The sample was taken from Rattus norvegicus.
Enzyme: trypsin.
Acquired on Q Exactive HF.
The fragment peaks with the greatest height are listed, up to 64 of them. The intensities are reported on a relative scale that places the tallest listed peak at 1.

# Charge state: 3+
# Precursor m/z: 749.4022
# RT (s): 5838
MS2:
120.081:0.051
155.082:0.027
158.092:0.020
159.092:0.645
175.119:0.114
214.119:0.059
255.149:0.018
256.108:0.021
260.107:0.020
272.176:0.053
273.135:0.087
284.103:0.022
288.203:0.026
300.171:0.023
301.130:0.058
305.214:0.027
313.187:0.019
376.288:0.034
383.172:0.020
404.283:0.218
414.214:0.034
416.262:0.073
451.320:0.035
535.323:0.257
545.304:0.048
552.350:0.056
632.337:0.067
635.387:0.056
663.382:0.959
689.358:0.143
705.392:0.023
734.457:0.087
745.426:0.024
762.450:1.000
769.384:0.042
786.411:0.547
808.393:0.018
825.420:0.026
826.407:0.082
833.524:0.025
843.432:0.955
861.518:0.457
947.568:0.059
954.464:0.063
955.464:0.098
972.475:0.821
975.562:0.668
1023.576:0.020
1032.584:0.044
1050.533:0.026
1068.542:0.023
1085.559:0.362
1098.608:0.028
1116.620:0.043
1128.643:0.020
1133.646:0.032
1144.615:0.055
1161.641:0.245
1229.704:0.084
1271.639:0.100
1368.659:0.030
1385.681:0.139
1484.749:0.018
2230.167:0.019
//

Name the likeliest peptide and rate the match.
[TMTpro]-VMQVVNWLEGPGSEQLR [firm]

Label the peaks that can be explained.
762.450 b4; 663.382 b3; 843.432 y8; 972.475 y9; 975.562 b6; 159.092 Imm-W; 786.411 y7; 861.518 b5; 1085.559 y10; 535.323 b2; 1161.641 b7; 404.283 b1; 689.358 y6; 1385.681 y12; 175.119 y1; 1271.639 y11; 734.457 a4; 273.135 int(NW-CO); 826.407 y8-NH3; 416.262 y3; 632.337 y5; 954.464 y9-H2O; 214.119 int(VN); 947.568 a6; 301.130 int(NW); 635.387 a3; 1144.615 b7-NH3; 272.176 int(WL-CO); 545.304 y4; 769.384 y7-NH3; 414.214 int(NWL); 376.288 a1; 1133.646 a7; 1368.659 y12-NH3; 305.214 tag ion; 155.082 int(GP); 825.420 y8-H2O; 288.203 y2; 833.524 a5; 745.426 b4-NH3; 300.171 int(WL); 1068.542 y10-NH3; 158.092 y1-NH3; 260.107 int(MQ); 313.187 int(VVN); 1484.749 y13

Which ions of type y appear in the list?
y1, y2, y3, y4, y5, y6, y7, y8, y9, y10, y11, y12 and y13.